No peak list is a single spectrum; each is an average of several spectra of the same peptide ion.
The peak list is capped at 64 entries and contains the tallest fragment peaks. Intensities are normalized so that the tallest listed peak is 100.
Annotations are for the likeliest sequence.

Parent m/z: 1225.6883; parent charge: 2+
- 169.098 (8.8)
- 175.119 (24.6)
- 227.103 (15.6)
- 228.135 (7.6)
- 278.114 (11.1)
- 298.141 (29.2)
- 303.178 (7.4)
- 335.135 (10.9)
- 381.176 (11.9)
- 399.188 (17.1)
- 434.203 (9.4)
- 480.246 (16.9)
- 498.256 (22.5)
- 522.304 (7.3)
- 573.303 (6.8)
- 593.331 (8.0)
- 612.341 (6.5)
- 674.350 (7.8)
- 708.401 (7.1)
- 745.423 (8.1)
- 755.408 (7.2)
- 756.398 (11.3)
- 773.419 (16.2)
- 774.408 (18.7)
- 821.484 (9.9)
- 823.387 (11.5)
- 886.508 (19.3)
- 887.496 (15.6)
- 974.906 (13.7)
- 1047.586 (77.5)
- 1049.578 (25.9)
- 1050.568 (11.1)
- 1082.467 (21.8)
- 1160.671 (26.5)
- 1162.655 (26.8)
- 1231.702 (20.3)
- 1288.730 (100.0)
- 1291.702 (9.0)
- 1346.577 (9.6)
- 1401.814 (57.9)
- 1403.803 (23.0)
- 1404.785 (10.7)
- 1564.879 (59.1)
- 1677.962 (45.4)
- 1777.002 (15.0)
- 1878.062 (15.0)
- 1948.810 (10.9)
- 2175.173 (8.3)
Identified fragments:
175.119	y_1 +R
522.304	y_4 +SFL
708.401	y_6 +SV
821.484	y_7 +L
1047.586	y_9 +PE
1160.671	y_10 +L
1231.702	y_11 +A
1288.730	y_12 +G
1401.814	y_13 +L
1564.879	y_14 +Y
1677.962	y_15 +L
1777.002	y_16 +V
1878.062	y_17 +T
573.303	b_5
674.350	b_6 +T
773.419	b_7 +V
886.508	b_8 +L
1049.578	b_9 +Y
1162.655	b_10 +L
1403.803	b_13 +GAL
755.408	b_7-H2O
756.398	b_7-NH3
745.423	a_7
169.098	int PA
227.103	int PE
298.141	int PAE
399.188	int PAET
498.256	int PAETV
887.496	b_8 13C
1050.568	b_9 13C
1404.785	b_13 13C
Proposed sequence: KFPAETVLYLGALPELSVSFLR (confident)
Modifications: none | Formula: C117H184N26O31 | Monoisotopic mass: 2449.3621 Da | Cleavages seen: 13 of 21 | From protein: Catabolite repressor/activator (cra, P0ACP1) | Taxon: Escherichia coli | Order not shown by the fragments: K1-E5, P14-E15, S17-V18, S19-L21

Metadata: This one is from Escherichia coli. Peptides were fragmented with HCD.